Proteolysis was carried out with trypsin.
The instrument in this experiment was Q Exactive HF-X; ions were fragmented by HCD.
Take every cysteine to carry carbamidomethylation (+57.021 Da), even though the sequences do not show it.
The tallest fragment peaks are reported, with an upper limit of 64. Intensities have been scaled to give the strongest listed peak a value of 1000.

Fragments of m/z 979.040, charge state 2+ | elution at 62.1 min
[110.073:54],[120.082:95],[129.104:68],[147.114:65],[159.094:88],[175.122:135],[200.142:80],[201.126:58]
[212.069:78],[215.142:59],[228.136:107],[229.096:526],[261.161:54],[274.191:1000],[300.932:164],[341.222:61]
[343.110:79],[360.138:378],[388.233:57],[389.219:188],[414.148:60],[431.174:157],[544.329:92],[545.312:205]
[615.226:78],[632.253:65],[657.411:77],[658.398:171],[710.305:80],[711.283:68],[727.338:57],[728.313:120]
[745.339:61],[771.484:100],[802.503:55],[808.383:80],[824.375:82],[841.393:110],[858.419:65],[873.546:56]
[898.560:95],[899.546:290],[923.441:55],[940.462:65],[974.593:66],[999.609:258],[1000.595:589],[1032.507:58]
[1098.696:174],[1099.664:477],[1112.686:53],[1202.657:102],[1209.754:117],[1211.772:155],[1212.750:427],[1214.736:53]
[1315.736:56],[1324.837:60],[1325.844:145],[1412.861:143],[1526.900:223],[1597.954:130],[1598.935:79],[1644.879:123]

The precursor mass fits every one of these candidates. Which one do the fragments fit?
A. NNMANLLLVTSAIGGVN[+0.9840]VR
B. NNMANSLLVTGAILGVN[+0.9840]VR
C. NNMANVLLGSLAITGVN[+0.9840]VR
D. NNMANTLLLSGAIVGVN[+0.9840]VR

Candidate B.

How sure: 99%
Peak assignments:
- 175.122: y1
- 274.191: y2
- 389.219: y3
- 545.312: y5
- 658.398: y6
- 771.484: y7
- 899.546: y9
- 1000.595: y10
- 1099.664: y11
- 1212.750: y12
- 1325.844: y13
- 1412.861: y14
- 1526.900: y15
- 1597.954: y16
- 229.096: b2
- 360.138: b3
- 431.174: b4
- 632.253: b6
- 745.339: b7
- 858.419: b8
- 212.069: b2-NH3
- 343.110: b3-NH3
- 414.148: b4-NH3
- 615.226: b6-NH3
- 727.338: b7-H2O
- 728.313: b7-NH3
- 841.393: b8-NH3
- 940.462: b9-NH3
- 201.126: int SL